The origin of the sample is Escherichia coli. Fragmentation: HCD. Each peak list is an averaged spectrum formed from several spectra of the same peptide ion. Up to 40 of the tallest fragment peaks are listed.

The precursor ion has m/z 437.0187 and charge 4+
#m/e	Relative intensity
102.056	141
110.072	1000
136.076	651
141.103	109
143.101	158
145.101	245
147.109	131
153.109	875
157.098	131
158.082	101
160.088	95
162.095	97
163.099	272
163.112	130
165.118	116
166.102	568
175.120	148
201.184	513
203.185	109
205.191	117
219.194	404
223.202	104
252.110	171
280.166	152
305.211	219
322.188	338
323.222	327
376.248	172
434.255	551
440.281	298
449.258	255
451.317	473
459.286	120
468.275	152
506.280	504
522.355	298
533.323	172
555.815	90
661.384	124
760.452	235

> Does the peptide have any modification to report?
Yes. Modification(s): an iTRAQ 8-plex tag on the N-terminus and an iTRAQ 8-plex tag on K11.

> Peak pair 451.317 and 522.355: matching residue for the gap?
The spacing of 71.038 matches alanine (A), whose residue mass is 71.037.

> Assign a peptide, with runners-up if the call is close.
(+304.21)-EVAGVHNVLAK(+304.21)
P(correct): 99%

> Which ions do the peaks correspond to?
  102.06 E immonium
  110.07 H immonium
  305.21 whole tag
  434.26 b1
  449.26 b6^2+
  451.32 y1
  506.28 b7^2+
  522.36 y2
  533.32 b2
  555.82 b8^2+
  661.38 b4
  760.45 b5

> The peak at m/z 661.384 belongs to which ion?
It is b4 at m/z 661.384: the first 4 residues (EVAG), charge 1+.